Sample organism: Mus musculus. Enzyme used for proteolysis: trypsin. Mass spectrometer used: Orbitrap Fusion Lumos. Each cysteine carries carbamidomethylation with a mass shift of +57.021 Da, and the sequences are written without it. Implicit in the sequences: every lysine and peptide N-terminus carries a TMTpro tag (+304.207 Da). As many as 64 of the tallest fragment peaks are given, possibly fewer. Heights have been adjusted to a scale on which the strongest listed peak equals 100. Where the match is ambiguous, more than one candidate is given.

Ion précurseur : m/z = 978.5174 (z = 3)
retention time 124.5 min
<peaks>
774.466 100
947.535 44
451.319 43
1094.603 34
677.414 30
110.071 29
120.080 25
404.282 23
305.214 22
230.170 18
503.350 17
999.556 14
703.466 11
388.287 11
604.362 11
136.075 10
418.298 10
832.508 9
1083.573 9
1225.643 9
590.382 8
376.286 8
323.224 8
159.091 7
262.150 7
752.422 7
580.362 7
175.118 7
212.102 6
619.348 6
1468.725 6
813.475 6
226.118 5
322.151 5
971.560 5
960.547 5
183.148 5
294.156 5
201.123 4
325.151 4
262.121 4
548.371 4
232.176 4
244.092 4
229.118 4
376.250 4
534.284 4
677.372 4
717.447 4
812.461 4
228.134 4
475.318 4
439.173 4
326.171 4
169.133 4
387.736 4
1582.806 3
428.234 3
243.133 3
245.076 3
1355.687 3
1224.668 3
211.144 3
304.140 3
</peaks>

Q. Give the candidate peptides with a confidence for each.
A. VVSLEDFMENLAPSHWPPEK
Estimated probability: 0.99

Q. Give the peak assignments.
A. 451.319: y1, 580.362: y2, 677.414: y3, 774.466: y4, 387.736: y4^2+, 960.547: y5, 404.282: b1, 503.350: b2, 590.382: b3, 703.466: b4, 832.508: b5, 947.535: b6, 1094.603: b7, 1225.643: b8, 1468.725: b10, 376.286: a1, 201.123: SL internal, 228.134: NL internal, 243.133: LE internal, 244.092: EN internal, 245.076: ED internal, 304.140: PSH-H2O internal, 322.151: PSH internal, 110.071: immonium H, 120.080: immonium F, 159.091: immonium W, 305.214: intact tag